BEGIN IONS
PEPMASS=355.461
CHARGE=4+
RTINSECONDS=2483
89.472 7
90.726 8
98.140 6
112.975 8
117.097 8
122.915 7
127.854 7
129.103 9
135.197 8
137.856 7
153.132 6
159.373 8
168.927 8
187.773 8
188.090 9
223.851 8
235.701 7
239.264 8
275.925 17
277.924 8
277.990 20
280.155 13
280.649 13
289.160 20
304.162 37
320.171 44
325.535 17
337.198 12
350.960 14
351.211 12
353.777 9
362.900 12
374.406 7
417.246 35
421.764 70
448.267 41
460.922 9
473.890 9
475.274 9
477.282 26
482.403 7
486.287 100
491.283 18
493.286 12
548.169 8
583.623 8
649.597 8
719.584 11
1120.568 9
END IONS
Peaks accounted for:
  304.162 y(2) +ER
  417.246 y(3) +L
  421.764 y(7)++
  486.287 y(8)++ +E
  320.171 b(2) +RY
  448.267 b(3) +K
  289.160 b(4)++ +E
  477.282 y(8)-H2O++
  280.155 b(4)-H2O++
  280.649 b(4)-NH3++
  493.286 b(8)-NH3++
  350.960 precursor-H2O++++
  351.211 precursor-H2O++++ 13C
Sequence: RYKEGRVILER (prob. 99%)
Modifications: none
Share of listed intensity explained: 56%
Bonds covered: 5 of 10
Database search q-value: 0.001
Organism: Homo sapiens
Measured neutral mass: 1417.815 Da
Order not shown by the fragments: R1-Y2, G5-I8, E10-R11

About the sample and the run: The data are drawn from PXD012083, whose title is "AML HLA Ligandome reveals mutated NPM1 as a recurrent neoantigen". Sample: Homo sapiens. These are peptides measured without any protease digest. Spectra were acquired by CID fragmentation.